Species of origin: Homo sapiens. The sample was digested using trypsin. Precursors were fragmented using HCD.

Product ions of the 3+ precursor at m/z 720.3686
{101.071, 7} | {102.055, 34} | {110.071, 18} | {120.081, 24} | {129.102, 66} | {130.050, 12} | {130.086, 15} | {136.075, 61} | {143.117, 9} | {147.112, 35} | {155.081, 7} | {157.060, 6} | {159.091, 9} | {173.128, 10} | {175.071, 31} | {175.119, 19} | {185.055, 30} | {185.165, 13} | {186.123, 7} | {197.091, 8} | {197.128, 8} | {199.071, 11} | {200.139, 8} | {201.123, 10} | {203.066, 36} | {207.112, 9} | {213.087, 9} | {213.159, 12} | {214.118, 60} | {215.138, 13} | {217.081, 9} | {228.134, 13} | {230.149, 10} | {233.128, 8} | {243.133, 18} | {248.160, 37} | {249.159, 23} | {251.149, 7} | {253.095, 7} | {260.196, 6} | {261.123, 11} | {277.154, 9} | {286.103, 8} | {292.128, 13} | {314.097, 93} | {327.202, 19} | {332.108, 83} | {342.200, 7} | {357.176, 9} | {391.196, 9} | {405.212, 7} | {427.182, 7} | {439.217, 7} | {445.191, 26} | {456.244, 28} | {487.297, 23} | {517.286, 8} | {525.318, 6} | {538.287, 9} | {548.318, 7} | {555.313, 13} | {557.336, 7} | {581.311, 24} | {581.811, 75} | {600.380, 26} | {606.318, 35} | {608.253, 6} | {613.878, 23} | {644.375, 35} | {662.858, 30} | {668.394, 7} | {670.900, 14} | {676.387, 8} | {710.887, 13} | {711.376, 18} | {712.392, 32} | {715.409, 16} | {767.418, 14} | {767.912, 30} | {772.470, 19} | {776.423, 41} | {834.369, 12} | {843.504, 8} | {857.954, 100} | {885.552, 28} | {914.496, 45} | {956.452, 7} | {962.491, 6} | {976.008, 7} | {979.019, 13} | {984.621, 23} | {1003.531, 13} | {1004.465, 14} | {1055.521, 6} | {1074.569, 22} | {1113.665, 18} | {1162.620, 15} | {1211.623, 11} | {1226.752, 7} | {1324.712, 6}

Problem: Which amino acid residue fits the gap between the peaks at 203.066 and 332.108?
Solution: It works out to 129.042, which fits glutamate (E) (residue mass 129.043).

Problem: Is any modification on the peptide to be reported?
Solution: Yes, the peptide carries carbamidomethylation on C11.

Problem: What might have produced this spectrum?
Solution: DSELYQVLHAC[Carbamidomethyl]KDIGAIAR - secure

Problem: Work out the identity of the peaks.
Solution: 175.12 y1; 487.30 y5; 600.38 y6; 715.41 y7; 843.50 y8; 1003.53 y9; 1074.57 y10; 1211.62 y11; 606.32 y11++; 1324.71 y12; 662.86 y12++; 712.39 y13++; 776.42 y14++; 857.95 y15++; 914.50 y16++; 979.02 y17++; 203.07 b2; 332.11 b3; 445.19 b4; 608.25 b5; 767.42 y14-H2O++; 767.91 y14-NH3++; 185.06 b2-H2O; 314.10 b3-H2O; 427.18 b4-H2O; 175.07 a2; 185.17 int. VL-CO; 199.07 int. SE-H2O; 200.14 int. QV-CO; 213.16 int. VL; 215.14 int. EL-CO; 217.08 int. SE; 228.13 int. QV; 243.13 int. EL; 249.16 int. LY-CO; 251.15 int. LH; 277.15 int. LY; 292.13 int. YQ; 357.18 int. DIGA; 391.20 int. YQV; 405.21 int. LYQ; 101.07 immonium Q; 102.06 immonium E; 110.07 immonium H; 136.08 immonium Y

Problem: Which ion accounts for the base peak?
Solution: m/z 857.954 = y15++; the last 15 residues (YQVLHACKDIGAIAR), charge 2+.

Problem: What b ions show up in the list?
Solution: b2, b3, b4 and b5.